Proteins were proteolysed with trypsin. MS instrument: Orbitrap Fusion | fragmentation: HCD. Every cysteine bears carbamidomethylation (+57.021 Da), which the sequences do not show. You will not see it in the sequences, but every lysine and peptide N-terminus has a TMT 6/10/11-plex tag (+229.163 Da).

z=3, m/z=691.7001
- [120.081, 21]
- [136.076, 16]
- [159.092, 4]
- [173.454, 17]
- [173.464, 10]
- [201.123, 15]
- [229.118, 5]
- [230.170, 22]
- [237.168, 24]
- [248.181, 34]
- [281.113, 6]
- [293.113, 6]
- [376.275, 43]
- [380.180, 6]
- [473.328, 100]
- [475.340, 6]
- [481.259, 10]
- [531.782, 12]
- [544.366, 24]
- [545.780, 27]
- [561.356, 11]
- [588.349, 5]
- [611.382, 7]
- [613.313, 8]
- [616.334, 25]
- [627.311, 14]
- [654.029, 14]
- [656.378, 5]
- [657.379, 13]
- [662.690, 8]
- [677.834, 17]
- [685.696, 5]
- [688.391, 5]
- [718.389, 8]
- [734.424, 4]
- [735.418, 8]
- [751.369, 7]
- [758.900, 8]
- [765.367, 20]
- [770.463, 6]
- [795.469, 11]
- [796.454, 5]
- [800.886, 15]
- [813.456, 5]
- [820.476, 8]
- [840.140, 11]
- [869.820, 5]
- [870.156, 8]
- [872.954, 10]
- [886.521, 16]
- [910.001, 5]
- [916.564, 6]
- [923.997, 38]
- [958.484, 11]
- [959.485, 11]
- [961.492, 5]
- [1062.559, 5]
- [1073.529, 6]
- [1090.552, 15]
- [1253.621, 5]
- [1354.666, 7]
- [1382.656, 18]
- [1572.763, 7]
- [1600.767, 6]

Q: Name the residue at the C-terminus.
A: K, lysine.

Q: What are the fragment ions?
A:
m/z 473.328: y2
m/z 376.275: y1
m/z 545.780: b6^2+
m/z 544.366: y3
m/z 237.168: y2^2+
m/z 230.170: cleaved tag
m/z 120.081: imm. F
m/z 765.367: b9^2+
m/z 1382.656: b8
m/z 136.076: imm. Y
m/z 800.886: b10^2+
m/z 1090.552: b6
m/z 627.311: b7^2+
m/z 481.259: b5^2+
m/z 820.476: y5
m/z 735.418: b3
m/z 718.389: b3-NH3
m/z 1572.763: a10
m/z 751.369: y10^2+
m/z 1354.666: a8
m/z 1073.529: b6-NH3
m/z 1600.767: b10
m/z 293.113: internal-EY
m/z 685.696: p-H2O^3+
m/z 1253.621: b7
m/z 1062.559: a6
m/z 159.092: imm. W

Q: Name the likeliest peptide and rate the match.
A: RWYPEEYEFAPK [99%]

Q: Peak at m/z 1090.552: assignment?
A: m/z 1090.552, ion b6, the first 6 residues (RWYPEE), charge 1+.

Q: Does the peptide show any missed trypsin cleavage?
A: The peptide has 1, after R1.